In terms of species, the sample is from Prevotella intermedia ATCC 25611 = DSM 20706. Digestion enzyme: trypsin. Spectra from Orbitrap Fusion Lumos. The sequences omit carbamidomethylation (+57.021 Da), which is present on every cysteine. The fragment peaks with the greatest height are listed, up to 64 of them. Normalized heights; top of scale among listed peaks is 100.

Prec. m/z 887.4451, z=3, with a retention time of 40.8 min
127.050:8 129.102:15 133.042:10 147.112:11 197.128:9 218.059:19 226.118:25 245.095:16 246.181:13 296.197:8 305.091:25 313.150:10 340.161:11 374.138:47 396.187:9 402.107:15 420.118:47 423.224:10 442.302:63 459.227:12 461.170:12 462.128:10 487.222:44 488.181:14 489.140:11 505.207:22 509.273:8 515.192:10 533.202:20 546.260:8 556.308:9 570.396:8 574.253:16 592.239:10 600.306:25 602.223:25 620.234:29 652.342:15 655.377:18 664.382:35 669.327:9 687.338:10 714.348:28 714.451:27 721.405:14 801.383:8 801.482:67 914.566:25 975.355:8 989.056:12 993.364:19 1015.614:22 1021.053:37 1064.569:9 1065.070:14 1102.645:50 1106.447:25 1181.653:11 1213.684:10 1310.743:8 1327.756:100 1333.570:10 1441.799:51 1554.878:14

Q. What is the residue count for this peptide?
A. Number of residues: 25.

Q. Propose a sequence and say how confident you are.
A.
#1 CGSDLSPM(ox)ELINPQSTISGSKPVVK, probability 0.99

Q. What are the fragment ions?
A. [(129.10, "y1-H2O"), (133.04, "a1"), (147.11, "y1"), (197.13, "PV internal"), (218.06, "b2"), (226.12, "PQ internal"), (245.10, "PM(ox) internal"), (246.18, "y2"), (296.20, "PVV internal"), (305.09, "b3"), (313.15, "PQS internal"), (340.16, "NPQ internal"), (374.14, "PM(ox)E internal"), (402.11, "b4-H2O"), (420.12, "b4"), (442.30, "y4"), (461.17, "SPM(ox)E internal"), (487.22, "PM(ox)EL internal"), (505.21, "a5"), (515.19, "b5-H2O"), (533.20, "b5"), (570.40, "y5"), (592.24, "a6"), (600.31, "PM(ox)ELI internal"), (602.22, "b6-H2O"), (620.23, "b6"), (655.38, "y13-H2O 2+"), (664.38, "y13 2+"), (714.35, "PM(ox)ELIN internal"), (714.45, "y7"), (721.41, "y14 2+"), (801.48, "y8"), (914.57, "y9"), (975.36, "b9-H2O"), (989.06, "y19-CH4SO 2+"), (993.36, "b9"), (1015.61, "y10"), (1021.05, "y19 2+"), (1064.57, "y20 2+"), (1065.07, "y20 2+ iso1"), (1102.65, "y11"), (1106.45, "b10"), (1213.68, "y12-NH3"), (1327.76, "y13"), (1333.57, "b12"), (1441.80, "y14"), (1554.88, "y15")]

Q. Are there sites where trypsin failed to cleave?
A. Count: 0.

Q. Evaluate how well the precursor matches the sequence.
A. Error in ppm: -2.3 (calculated m/z 887.4472).

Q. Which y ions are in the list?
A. y1, y2, y4, y5, y7, y8, y9, y10, y11, y13, y14, y15, y19 and y20.

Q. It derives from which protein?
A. Methionine--tRNA ligase (metG, A0A2M8TIC0), residues 164 to 188.